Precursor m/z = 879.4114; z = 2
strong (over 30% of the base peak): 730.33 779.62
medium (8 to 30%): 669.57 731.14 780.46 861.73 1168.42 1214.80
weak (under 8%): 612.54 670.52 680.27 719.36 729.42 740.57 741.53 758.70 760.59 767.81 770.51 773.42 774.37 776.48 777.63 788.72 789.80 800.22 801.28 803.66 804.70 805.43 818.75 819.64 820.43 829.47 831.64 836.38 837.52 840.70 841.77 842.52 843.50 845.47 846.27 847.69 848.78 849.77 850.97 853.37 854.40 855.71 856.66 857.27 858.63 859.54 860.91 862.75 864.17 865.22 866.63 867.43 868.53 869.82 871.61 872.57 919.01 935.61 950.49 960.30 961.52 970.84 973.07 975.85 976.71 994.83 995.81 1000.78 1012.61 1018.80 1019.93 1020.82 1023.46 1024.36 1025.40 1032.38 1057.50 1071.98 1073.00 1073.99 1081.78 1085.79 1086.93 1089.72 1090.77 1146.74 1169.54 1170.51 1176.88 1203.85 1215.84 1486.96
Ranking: {"EISDVEDVMAGGPWPR": "90%"}
Error: -0.4 ppm | Intensity explained: 13% | Bonds covered: 6 of 15 | Precursor neutral mass: 1756.808 Da
Peak assignments:
612.54: y5
669.57: y6
670.52: y6 13C
740.57: y7
741.53: y7 13C
760.59: a7
770.51: b7-H2O
871.61: y8
872.57: y8 13C
1085.79: y10
1086.93: y10 13C
1089.72: b10
1090.77: b10 13C
1146.74: b11
1214.80: y11
1215.84: y11 13C

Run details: Biological source: Selaginella moellendorffii. Digestion: trypsin. The measurements were made on Orbitrap Fusion Lumos. Expect fragment mass errors of up to 0.5 m/z.